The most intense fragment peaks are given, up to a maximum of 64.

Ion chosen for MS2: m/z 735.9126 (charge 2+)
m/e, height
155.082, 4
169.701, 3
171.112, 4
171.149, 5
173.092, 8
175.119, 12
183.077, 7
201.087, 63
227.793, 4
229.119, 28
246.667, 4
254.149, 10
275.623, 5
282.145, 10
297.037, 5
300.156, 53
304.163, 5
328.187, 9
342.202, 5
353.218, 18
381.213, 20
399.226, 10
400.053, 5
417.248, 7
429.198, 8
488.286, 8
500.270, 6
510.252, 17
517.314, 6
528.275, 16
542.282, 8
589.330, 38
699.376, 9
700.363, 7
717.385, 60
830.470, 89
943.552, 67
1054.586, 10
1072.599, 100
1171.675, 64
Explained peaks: y1 +R (175.119) | y2 +E (304.163) | y3 +L (417.248) | y4 +A (488.286) | y5 +T (589.330) | y6 +Q (717.385) | y7 +L (830.470) | y8 +I (943.552) | y9 +E (1072.599) | y10 +V (1171.675) | b2 +EA (201.087) | b3 +V (300.156) | b4 +V (399.226) | b5 +E (528.275) | b10 (1054.586) | y6-H2O (699.376) | y6-NH3 (700.363) | b2-H2O (183.077) | b3-H2O (282.145) | b4-H2O (381.213) | b5-H2O (510.252) | a2 (173.092) | a5 (500.270) | int(AV) (171.112) | int(VE) (229.119) | int(VVE) (328.187) | int(VEI) (342.202)
Candidate: EAVVEILQTALER
Probability correct: 99%
Modified residues: none; Elemental formula: C64H111N17O22; Precursor error: +1.1 ppm; From protein: Translin-associated factor X-interacting protein 1 (TSNAXIP1, Q2TAA8); Organism: Homo sapiens; Measured neutral mass: 1469.811 Da

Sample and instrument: The analysed material came from Homo sapiens. Fragmentation | HCD.